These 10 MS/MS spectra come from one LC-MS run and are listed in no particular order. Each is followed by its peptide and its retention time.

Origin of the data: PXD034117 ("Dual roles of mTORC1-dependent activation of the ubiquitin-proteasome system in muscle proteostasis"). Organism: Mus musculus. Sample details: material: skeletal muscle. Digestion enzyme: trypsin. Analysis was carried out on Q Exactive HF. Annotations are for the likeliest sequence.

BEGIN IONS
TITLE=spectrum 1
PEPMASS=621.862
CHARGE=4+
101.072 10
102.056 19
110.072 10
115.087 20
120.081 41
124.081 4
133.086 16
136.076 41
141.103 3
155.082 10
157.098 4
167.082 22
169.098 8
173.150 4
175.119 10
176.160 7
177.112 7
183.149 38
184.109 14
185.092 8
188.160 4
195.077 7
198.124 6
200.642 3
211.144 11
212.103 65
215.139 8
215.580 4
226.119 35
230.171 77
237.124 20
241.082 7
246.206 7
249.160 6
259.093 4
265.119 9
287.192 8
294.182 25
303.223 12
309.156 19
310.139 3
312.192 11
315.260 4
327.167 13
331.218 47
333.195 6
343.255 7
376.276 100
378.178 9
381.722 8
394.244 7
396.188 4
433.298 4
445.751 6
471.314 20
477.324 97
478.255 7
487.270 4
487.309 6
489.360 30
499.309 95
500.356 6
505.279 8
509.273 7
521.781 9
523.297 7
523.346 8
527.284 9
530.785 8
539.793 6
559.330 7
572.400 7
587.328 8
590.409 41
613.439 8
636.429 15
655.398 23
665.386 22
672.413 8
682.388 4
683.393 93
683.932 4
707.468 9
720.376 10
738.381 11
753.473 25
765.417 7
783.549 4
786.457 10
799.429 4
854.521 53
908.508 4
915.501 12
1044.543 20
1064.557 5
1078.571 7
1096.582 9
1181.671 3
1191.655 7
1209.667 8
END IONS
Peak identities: y1 (376.276); y2 (477.324); y3 (590.409); y4 (753.473); y5 (854.521); b1 (331.218); b3 (499.309); b5 (683.393); b7 (908.508); b9 (1096.582); b10 (1209.667); y3-H2O (572.400); y3-NH3^2+ (287.192); b5-H2O (665.386); b9-H2O (1078.571); b10-H2O (1191.655); a1 (303.223); a3 (471.314); a5 (655.398); a10 (1181.671); internal-PA-CO (141.103); internal-PS-CO (157.098); internal-PS-H2O (167.082); internal-PA (169.098); internal-LP-CO (183.149); internal-PN-CO (184.109); internal-PS (185.092); internal-PQ-CO (198.124); internal-LP (211.144); internal-PN (212.103); internal-IT (215.139); internal-PQ (226.119); internal-TY-CO (237.124); internal-TY (265.119); internal-PIT-H2O (294.182); internal-PNP (309.156); internal-PIT (312.192); internal-PQT (327.167); internal-PQTSL (527.284); immonium Q (101.072); immonium Y (136.076); cleaved tag (230.171)
Best match: (tmt)-TPAPSPQTSLPNPITYLTK(tmt) [99%]
Probably co-isolated: (tmt)-IESLNEEIAFLK(tmt) [z=3] - y2 (489.360); b3 (559.330); y3 (636.429); b4 (672.413); y4 (707.468); b5 (786.457); b6 (915.501); b7 (1044.543)
Recorded at 87.4 min

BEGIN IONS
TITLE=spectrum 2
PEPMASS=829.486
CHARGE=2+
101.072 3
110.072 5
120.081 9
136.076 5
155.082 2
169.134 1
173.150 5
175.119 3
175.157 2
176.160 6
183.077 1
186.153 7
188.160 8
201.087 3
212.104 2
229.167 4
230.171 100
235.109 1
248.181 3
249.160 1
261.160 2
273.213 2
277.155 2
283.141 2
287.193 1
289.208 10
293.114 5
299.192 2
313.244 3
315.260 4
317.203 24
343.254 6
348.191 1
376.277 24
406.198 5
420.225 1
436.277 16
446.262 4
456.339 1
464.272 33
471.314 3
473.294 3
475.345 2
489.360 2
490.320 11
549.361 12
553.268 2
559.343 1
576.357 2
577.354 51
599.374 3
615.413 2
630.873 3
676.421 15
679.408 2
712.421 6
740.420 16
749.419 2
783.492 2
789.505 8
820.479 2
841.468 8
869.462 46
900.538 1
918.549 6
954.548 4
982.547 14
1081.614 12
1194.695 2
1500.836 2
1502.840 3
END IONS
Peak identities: y1 (376.277); y2 (490.320); y4 (676.421); y5 (789.505); y6 (918.549); y8 (1194.695); b1 (317.203); b2 (464.272); b3 (577.354); b4 (740.420); b5 (869.462); b6 (982.547); b7 (1081.614); y2-NH3 (473.294); y6-H2O (900.538); b2-H2O (446.262); b3-H2O (559.343); a1 (289.208); a2 (436.277); a3 (549.361); a4 (712.421); a5 (841.468); a6 (954.548); parent-H2O^2+ (820.479); internal-LY-CO (249.160); internal-FL (261.160); internal-LY (277.155); internal-YE (293.114); internal-LYE (406.198); internal-FLYE (553.268); immonium F (120.081); immonium Y (136.076); cleaved tag (230.171)
Best match: (tmt)-SFLYEIVSNK(tmt) [99%]
Recorded at 78.2 min

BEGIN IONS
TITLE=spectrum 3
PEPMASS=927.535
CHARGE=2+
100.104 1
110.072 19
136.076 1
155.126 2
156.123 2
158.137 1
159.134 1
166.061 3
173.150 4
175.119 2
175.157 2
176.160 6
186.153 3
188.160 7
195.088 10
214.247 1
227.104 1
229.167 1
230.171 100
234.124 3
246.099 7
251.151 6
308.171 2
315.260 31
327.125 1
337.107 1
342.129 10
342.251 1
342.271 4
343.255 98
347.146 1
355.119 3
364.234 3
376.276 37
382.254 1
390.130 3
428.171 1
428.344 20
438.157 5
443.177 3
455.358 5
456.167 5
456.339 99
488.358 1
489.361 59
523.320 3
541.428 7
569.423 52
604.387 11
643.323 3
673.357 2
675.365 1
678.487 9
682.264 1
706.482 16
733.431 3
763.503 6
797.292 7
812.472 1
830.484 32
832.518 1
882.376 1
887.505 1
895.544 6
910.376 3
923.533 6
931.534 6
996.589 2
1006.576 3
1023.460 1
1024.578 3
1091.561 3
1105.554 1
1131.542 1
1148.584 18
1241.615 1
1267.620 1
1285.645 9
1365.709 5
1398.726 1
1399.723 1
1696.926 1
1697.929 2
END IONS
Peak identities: y1 (376.276); y2 (489.361); y3 (604.387); y4 (733.431); y5 (830.484); y6 (931.534); y7 (1091.561); y8 (1148.584); y9 (1285.645); y9^2+ (643.323); y10 (1398.726); b1 (343.255); b2 (456.339); b3 (569.423); b4 (706.482); b5 (763.503); b6 (923.533); b7 (1024.578); b10 (1365.709); y5-H2O (812.472); b7-H2O (1006.576); a1 (315.260); a2 (428.344); a3 (541.428); a4 (678.487); a6 (895.544); a7 (996.589); internal-HG (195.088); internal-PE (227.104); internal-IH (251.151); internal-IHG (308.171); internal-PED (342.129); internal-HGC(cam) (355.119); internal-IIH (364.234); internal-TPED (443.177); internal-HGC(cam)T (456.167); immonium H (110.072); cleaved tag (230.171); y10 iso1 (1399.723)
Best match: (tmt)-LIIHGC(cam)TPEDIK(tmt) [99%]
Recorded at 49.3 min

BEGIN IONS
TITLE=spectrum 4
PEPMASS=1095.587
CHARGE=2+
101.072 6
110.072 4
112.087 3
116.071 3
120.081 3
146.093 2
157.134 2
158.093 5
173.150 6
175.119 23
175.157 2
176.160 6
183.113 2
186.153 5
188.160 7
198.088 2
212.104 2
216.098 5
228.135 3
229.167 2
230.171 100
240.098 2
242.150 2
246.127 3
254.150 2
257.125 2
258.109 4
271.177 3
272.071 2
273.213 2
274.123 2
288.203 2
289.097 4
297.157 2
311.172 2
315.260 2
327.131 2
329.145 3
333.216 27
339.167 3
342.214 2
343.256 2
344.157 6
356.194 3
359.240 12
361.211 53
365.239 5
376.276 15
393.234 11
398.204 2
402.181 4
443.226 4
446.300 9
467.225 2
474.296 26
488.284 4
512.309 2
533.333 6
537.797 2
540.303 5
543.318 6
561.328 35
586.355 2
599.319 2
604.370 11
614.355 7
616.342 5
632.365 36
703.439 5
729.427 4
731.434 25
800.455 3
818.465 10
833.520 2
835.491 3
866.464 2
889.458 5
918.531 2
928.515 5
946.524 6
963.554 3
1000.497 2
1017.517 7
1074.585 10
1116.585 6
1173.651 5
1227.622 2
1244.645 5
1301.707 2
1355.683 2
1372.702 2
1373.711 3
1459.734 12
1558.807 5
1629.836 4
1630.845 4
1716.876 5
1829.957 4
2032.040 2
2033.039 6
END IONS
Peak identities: y1 (175.119); y2 (288.203); y3 (359.240); y4 (488.284); y5 (616.342); y6 (729.427); y7 (889.458); y8 (1017.517); y9 (1116.585); y10 (1244.645); y11 (1372.702); y12 (1459.734); y13 (1558.807); y14 (1629.836); y15 (1716.876); y16 (1829.957); b1 (361.211); b2 (474.296); b3 (561.328); b4 (632.365); b5 (731.434); b6 (818.465); b7 (946.524); b8 (1074.585); b9 (1173.651); b10 (1301.707); y1-NH3 (158.093); y2-NH3 (271.177); y3-NH3 (342.214); y5-NH3 (599.319); y8-NH3 (1000.497); y10-NH3 (1227.622); y11-NH3 (1355.683); b3-H2O (543.318); b4-H2O (614.355); b6-H2O (800.455); b7-H2O (928.515); a1 (333.216); a2 (446.300); a3 (533.333); a4 (604.370); a5 (703.439); a7 (918.531); internal-SQ-H2O (198.088); internal-SQ (216.098); internal-QV (228.135); internal-QE-H2O (240.098); internal-IQ (242.150); internal-C(cam)I-CO (246.127); internal-QQ (257.125); internal-QE (258.109); internal-C(cam)I (274.123); internal-QC(cam) (289.097); internal-QEA (329.145); internal-SQQ (344.157); internal-QQV (356.194); internal-QC(cam)I (402.181); internal-VSQQ (443.226); immonium Q (101.072); immonium R-NH3 (112.087); cleaved tag (230.171); y11 iso1 (1373.711); y14 iso1 (1630.845)
Best match: (tmt)-MLSAVSQQVQC(cam)IQEALR [99%]
Recorded at 87.6 min

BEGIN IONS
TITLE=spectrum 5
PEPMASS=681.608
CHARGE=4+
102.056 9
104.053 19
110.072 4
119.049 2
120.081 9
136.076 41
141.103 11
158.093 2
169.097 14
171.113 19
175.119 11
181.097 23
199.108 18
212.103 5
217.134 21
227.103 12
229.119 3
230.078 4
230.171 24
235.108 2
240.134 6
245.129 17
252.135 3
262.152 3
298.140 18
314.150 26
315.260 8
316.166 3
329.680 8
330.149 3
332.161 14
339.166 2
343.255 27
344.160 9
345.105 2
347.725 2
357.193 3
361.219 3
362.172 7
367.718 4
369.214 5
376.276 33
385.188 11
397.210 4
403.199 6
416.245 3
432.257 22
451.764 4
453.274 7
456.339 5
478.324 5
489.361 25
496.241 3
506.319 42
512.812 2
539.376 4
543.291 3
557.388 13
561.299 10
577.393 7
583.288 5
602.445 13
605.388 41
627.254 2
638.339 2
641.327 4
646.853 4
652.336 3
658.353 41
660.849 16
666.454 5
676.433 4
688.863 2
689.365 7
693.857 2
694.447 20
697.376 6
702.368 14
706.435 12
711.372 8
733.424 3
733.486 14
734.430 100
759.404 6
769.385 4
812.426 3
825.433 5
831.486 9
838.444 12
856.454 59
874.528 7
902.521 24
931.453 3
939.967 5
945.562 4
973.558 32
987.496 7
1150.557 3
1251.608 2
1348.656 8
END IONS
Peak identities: y1 (175.119); y2 (262.152); y3 (361.219); y4 (432.257); y5 (561.299); y6 (658.353); y6^2+ (329.680); y7 (759.404); y8 (856.454); y9 (987.496); y10 (1150.557); y11 (1251.608); y12 (1348.656); b1 (343.255); b2 (506.319); b3 (605.388); b4 (734.430); b5 (831.486); b6 (902.521); b7 (973.558); y1-NH3 (158.093); y5-H2O (543.291); y6-NH3 (641.327); y8-H2O (838.444); a1 (315.260); a2 (478.324); a3 (577.393); a4 (706.435); a6 (874.528); a7 (945.562); internal-PA-CO (141.103); internal-PA (169.097); internal-AV (171.113); internal-PT-H2O (181.097); internal-PT (199.108); internal-PF-CO (217.134); internal-EP (227.103); internal-VE (229.119); internal-FS (235.108); internal-PAA (240.134); internal-PF (245.129); internal-EPA (298.140); internal-PFS-H2O (314.150); internal-APF (316.166); internal-MPT (330.149); internal-PFS (332.161); internal-PTY-H2O (344.160); internal-PTY (362.172); internal-VEPA (397.210); internal-APFS (403.199); internal-PTPEA (496.241); immonium E (102.056); immonium M (104.053); immonium F (120.081); immonium Y (136.076); cleaved tag (230.171)
Best match: (tmt)-LYVEPAAPFSAPTYMPTPEAVSR [99%]
Recorded at 84.0 min

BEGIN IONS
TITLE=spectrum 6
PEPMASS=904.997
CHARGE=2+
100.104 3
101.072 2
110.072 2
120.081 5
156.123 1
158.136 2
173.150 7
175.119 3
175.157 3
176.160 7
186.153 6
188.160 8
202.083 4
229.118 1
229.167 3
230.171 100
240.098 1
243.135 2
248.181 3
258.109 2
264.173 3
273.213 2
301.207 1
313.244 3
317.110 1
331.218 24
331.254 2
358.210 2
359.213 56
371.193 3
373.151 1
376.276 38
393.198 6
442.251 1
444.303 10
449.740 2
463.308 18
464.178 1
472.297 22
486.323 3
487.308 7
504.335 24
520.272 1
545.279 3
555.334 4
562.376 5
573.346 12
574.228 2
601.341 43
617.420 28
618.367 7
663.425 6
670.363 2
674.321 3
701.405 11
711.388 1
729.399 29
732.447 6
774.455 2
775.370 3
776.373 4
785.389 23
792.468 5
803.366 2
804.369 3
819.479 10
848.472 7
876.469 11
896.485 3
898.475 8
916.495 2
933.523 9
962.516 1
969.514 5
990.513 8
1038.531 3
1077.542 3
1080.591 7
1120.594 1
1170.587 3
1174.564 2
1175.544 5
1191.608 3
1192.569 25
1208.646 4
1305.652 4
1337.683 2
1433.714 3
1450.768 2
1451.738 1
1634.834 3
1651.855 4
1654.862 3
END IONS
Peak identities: y1 (376.276); y2 (504.335); y3 (617.420); y4 (732.447); y5 (819.479); y6 (933.523); y7 (1080.591); y8 (1208.646); y9 (1337.683); y10 (1450.768); b1 (359.213); b2 (472.297); b3 (601.341); b4 (729.399); b5 (876.469); b6 (990.513); b7 (1077.542); b8 (1192.569); b9 (1305.652); b10 (1433.714); y2-H2O (486.323); y2-NH3 (487.308); y6-NH3 (916.495); b4-H2O (711.388); b8-H2O (1174.564); b8-NH3 (1175.544); a1 (331.218); a2 (444.303); a3 (573.346); a4 (701.405); a5 (848.472); a6 (962.516); parent-NH3^2+ (896.485); internal-NS (202.083); internal-DI (229.118); internal-EQ-H2O (240.098); internal-LE (243.135); internal-EQ (258.109); internal-NSD (317.110); internal-LEQ (371.193); internal-FNSD (464.178); immonium Q (101.072); immonium F (120.081); cleaved tag (230.171)
Best match: (tmt)-ELEQFNSDIQK(tmt) [99%]
Recorded at 51.0 min

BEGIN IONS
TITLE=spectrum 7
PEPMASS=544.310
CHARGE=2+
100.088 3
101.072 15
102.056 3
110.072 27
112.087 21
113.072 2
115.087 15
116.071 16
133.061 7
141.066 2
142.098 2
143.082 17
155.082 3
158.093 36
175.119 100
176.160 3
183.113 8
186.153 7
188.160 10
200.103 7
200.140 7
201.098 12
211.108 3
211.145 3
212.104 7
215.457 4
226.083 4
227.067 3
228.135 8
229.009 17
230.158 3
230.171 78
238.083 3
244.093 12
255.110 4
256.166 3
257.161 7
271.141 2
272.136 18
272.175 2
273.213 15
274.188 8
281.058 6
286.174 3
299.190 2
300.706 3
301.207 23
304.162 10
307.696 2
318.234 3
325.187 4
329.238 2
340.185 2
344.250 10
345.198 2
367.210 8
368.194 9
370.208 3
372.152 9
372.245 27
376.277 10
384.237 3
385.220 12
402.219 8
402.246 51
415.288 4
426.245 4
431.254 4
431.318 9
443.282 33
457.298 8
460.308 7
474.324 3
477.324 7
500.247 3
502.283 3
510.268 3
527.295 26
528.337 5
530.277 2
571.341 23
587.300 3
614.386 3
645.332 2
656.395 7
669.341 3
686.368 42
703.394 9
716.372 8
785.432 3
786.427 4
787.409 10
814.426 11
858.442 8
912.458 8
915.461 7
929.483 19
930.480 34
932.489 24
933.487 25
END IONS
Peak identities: y1 (175.119); y2 (274.188); y3 (402.246); y5 (645.332); y6 (716.372); y7 (787.409); b1 (301.207); b2 (372.245); b3 (443.282); b4 (571.341); b5 (686.368); b6 (814.426); y1-NH3 (158.093); y2-NH3 (257.161); y3-H2O (384.237); y3-NH3 (385.220); y4-NH3 (500.247); b5-NH3 (669.341); a1 (273.213); a2 (344.250); a3 (415.288); a6 (786.427); internal-AAQ (271.141); internal-QDQ (372.152); immonium Q (101.072); immonium R-NH3 (112.087); cleaved tag (230.171)
Best match: (tmt)-AAAQDQVR [99%]
Recorded at 18.7 min

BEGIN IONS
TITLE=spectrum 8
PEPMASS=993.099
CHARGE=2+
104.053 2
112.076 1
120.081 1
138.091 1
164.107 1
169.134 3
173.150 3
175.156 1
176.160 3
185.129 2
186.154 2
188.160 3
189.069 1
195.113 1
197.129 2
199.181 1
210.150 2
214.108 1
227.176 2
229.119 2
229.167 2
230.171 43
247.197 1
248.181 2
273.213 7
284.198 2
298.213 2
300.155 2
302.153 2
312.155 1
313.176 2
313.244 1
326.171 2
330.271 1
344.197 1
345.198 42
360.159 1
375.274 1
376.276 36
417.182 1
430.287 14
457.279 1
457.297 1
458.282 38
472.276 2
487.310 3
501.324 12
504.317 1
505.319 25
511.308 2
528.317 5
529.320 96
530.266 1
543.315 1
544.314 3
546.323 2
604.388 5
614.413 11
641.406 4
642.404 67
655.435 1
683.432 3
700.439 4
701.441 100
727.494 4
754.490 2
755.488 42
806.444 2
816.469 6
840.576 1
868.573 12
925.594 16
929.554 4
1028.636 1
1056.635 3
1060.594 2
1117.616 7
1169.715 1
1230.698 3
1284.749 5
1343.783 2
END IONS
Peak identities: y1 (376.276); y2 (505.319); y3 (604.388); y4 (701.441); y5 (816.469); y6 (929.554); y7 (1060.594); y8 (1117.616); y9 (1230.698); y10 (1343.783); b1 (345.198); b2 (458.282); b3 (529.320); b4 (642.404); b5 (755.488); b6 (868.573); b7 (925.594); b8 (1056.635); b9 (1169.715); b10 (1284.749); y2-H2O (487.310); y4-H2O (683.432); b3-H2O (511.308); a2 (430.287); a3 (501.324); a4 (614.413); a5 (727.494); a6 (840.576); a8 (1028.636); internal-PV-CO (169.134); internal-LA (185.129); internal-GM (189.069); internal-PV (197.129); internal-IL-CO (199.181); internal-IL (227.176); internal-LD (229.119); internal-LLG (284.198); internal-LAI (298.213); internal-LGM (302.153); internal-DPV (312.155); internal-LDP (326.171); internal-MLD (360.159); internal-GMLD (417.182); immonium M (104.053); cleaved tag (230.171)
Best match: (tmt)-DLAILLGMLDPVEK(tmt) [99%]
Recorded at 99.6 min

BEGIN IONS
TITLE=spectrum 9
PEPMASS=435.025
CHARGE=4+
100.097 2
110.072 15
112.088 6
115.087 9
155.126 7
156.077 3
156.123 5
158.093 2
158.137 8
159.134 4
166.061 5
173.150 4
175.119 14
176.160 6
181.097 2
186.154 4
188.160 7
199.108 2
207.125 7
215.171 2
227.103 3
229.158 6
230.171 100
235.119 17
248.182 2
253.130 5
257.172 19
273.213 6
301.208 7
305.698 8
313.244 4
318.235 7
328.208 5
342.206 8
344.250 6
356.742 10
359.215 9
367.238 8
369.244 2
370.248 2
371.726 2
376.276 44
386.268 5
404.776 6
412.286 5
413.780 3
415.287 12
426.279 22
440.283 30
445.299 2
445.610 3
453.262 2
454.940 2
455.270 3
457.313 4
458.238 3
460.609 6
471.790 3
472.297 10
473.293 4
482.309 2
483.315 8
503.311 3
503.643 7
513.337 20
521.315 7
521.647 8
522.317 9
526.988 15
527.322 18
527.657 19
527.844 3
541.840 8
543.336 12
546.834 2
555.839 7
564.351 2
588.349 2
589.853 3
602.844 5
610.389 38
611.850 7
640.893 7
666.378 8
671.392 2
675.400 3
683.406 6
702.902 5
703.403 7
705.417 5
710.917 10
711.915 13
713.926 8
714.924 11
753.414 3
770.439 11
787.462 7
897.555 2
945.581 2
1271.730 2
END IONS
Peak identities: y1 (376.276); y2 (513.337); y2^2+ (257.172); y3 (610.389); y3^2+ (305.698); y5^2+ (527.844); y7^2+ (640.893); b1 (301.208); b2 (457.313); b2^2+ (229.158); b4 (683.406); b4^2+ (342.206); b5 (770.439); b6^2+ (564.351); b2-NH3 (440.283); b4-NH3 (666.378); b5-NH3 (753.414); b6-NH3^2+ (555.839); a1 (273.213); internal-PESK(tmt) (671.392); immonium H (110.072); immonium R-NH3 (112.088); cleaved tag (230.171)
Best match: (tmt)-ARPESK(tmt)PHK(tmt) [99%]
Recorded at 20.1 min

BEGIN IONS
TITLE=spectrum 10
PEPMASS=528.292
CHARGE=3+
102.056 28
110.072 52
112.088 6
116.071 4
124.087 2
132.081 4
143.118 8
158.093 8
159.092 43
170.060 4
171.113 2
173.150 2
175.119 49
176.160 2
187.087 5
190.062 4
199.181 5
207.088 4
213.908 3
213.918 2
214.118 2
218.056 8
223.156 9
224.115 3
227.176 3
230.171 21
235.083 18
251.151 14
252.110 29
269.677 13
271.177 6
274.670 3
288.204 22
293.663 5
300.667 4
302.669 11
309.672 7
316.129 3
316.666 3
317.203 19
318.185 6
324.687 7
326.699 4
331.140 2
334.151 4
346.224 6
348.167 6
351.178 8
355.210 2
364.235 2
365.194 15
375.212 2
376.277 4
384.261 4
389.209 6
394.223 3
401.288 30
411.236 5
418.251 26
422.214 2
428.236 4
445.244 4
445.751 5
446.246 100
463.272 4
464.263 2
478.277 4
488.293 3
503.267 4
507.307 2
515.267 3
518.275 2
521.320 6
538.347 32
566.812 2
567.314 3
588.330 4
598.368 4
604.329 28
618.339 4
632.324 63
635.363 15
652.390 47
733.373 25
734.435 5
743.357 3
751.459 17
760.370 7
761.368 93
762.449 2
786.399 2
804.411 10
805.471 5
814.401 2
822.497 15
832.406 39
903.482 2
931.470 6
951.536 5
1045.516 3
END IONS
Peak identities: y1 (175.119); y2 (288.204); y3 (401.288); y4 (538.347); y4^2+ (269.677); y5 (652.390); y5^2+ (326.699); y6 (751.459); y7 (822.497); y8 (951.536); b1 (317.203); b2 (446.246); b3 (632.324); b4 (761.368); b5 (832.406); b6 (931.470); b7 (1045.516); y1-NH3 (158.093); y2-NH3 (271.177); y3-NH3 (384.261); y4-NH3 (521.320); y5-NH3 (635.363); y5-NH3^2+ (318.185); y6-NH3 (734.435); y7-NH3 (805.471); b2-H2O (428.236); b4-H2O (743.357); b5-H2O (814.401); a2 (418.251); a3 (604.329); a4 (733.373); a5 (804.411); a6 (903.482); internal-AV-CO (143.118); internal-AV (171.113); internal-LL-CO (199.181); internal-VN (214.118); internal-HL-CO (223.156); internal-NH-CO (224.115); internal-LL (227.176); internal-HL (251.151); internal-NH (252.110); internal-EW (316.129); internal-VNH (351.178); internal-HLL (364.235); internal-NHL (365.194); internal-AVNH (422.214); internal-VNHL (464.263); internal-NHLL (478.277); immonium E (102.056); immonium H (110.072); immonium R-NH3 (112.088); immonium W (159.092); cleaved tag (230.171)
Best match: (tmt)-SEWEAVNHLLR [99%]
Recorded at 57.9 min